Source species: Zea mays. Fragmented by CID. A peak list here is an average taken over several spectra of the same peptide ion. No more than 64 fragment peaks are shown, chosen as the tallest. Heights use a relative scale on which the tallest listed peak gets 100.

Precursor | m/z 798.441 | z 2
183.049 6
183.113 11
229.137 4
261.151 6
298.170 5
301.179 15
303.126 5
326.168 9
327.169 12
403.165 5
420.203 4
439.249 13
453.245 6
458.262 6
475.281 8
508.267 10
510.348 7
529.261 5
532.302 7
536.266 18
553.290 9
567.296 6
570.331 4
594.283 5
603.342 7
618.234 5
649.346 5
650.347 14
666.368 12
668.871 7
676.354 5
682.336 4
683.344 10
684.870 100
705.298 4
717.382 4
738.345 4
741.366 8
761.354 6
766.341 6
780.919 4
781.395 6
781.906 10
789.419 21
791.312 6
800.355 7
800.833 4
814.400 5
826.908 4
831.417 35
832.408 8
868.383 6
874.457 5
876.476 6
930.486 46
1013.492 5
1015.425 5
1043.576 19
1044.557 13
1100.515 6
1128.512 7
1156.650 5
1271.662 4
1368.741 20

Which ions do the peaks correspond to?
y2 261.151; int. PDI 326.168; int. PDII 439.249; y4-NH3 458.262; y4 475.281; y5 532.302; b5-NH3 536.266; b5 553.290; y6 603.342; b6-NH3 649.346; b6 666.368; y13-NH3²⁺ 676.354; y13²⁺ 684.870; y7 717.382; p-H2O²⁺ 789.419; y8-NH3 814.400; y8 831.417; y8 13C 832.408; y9 930.486; y10 1043.576; y11 1156.650; y12 1271.662; y13 1368.741

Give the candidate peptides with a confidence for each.
QVPDIIVNNAGTINK, probability 0.99

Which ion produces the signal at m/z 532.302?
The ion observed at m/z 532.302 is y5. It represents the last 5 residues (GTINK), charge 1+.